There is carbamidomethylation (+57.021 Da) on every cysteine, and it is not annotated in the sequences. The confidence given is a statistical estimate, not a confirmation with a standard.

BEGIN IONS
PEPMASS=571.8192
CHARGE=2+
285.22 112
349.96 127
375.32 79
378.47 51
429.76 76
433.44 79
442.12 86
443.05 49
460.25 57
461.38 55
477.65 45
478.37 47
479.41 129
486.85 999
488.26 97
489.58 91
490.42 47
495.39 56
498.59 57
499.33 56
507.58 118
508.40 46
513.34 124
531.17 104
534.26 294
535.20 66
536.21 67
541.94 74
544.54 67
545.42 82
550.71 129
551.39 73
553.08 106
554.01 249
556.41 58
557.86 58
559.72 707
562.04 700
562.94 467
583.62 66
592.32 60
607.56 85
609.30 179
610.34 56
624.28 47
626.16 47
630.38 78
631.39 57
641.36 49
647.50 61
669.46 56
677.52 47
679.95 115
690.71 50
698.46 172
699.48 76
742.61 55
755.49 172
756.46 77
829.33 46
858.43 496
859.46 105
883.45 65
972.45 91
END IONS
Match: AVNPNIPVYR - 0.99
Mods: none; Bond coverage: 3 of 9; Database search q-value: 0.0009; Precursor neutral mass: 1141.624 Da; Residues whose order the peaks leave open: A1-V2, P4-I6, P7-R10
Fragment annotation: b3 285.22 | y8^2 486.85 | y4 534.26 | y4 M+1 535.20 | b6-NH3 592.32 | b6 609.30 | b6 M+1 610.34 | y5-NH3 630.38 | y7 858.43 | y7 M+1 859.46 | y8 972.45

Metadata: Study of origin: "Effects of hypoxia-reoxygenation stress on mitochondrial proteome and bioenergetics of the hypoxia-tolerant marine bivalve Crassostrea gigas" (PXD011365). The sample was taken from Magallana gigas. Sample conditions: material: gill mitochondria; extract: phosphoprotein-enriched mitochondrial proteins. Cleaved with trypsin. The fragment scans are low resolution (about ±0.5 m/z).